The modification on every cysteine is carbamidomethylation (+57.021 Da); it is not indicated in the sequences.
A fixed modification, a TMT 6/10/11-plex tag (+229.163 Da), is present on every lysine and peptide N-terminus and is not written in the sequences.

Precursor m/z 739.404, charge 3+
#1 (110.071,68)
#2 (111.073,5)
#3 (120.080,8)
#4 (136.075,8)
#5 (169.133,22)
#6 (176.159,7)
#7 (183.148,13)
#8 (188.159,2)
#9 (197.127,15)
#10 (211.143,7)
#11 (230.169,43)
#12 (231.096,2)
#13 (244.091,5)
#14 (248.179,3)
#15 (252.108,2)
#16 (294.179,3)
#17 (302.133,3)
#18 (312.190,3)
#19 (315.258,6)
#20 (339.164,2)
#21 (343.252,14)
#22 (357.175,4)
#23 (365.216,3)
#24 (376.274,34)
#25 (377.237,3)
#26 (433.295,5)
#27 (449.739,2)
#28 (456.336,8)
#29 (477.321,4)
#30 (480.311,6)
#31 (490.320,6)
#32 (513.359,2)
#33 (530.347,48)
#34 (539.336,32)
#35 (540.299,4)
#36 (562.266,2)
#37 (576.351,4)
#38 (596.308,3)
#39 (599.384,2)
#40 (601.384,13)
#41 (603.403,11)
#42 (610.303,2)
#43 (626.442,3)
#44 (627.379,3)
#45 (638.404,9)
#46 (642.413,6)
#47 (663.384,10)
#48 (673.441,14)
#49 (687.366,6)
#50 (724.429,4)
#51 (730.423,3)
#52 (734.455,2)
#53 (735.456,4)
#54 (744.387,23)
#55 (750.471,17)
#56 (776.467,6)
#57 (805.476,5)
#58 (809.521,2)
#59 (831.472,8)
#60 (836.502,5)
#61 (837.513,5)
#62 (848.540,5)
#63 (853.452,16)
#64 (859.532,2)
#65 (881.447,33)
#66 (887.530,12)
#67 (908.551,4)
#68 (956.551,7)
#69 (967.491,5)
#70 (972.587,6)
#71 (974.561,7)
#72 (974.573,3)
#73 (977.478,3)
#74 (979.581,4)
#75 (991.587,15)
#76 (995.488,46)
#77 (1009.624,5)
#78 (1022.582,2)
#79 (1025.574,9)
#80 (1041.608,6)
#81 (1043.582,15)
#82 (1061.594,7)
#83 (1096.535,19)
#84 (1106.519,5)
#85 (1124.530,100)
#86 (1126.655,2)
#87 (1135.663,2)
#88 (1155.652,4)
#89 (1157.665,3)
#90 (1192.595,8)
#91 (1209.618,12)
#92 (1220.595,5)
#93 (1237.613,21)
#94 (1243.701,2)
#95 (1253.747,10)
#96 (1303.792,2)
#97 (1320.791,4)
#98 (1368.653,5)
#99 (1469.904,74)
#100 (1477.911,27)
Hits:
1) FYFGHNEIMIPVYK, very high, 99%
Mods: only the fixed ones
Molecular formula: C102[13C]8H160N20[15N]2O24S
Monoisotopic mass: 2215.1906 Da
Matched intensity: 49%
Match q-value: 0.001
From protein: ATP-citrate synthase (NEMVEDRAFT_v1g211386, A7SFA3)
Residues the ladder does not order: none
Fragment matches:
1124.530,b7+
110.071,Imm-H
995.488,b6+
230.169,tag ion
376.274,y1+
881.447,b5+
539.336,y2+
744.387,b4+
1237.613,b8+
1096.535,a7+
853.452,a5+
1209.618,a8+
638.404,y3+
136.075,Imm-Y
120.080,Imm-F
687.366,b3+
1106.519,b7-H2O+
111.073,Imm-H M+1
1220.595,b8-NH3+
967.491,a6+
848.540,y5+
1368.653,b9+
540.299,b2+
357.175,int(NEI)
735.456,y4+
979.581,y6+
377.237,b1+
977.478,b6-H2O+
339.164,int(NEI-H2O)
610.303,b8-H2O++

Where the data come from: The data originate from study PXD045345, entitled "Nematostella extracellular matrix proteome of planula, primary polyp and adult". The sample was obtained from Nematostella vectensis. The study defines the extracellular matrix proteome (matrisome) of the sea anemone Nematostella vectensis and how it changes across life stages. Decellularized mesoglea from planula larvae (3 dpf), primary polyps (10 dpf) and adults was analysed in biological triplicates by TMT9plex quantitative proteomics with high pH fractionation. The sample: material: decellularized mesoglea (extracellular matrix). enzyme=trypsin. The data come from Q Exactive.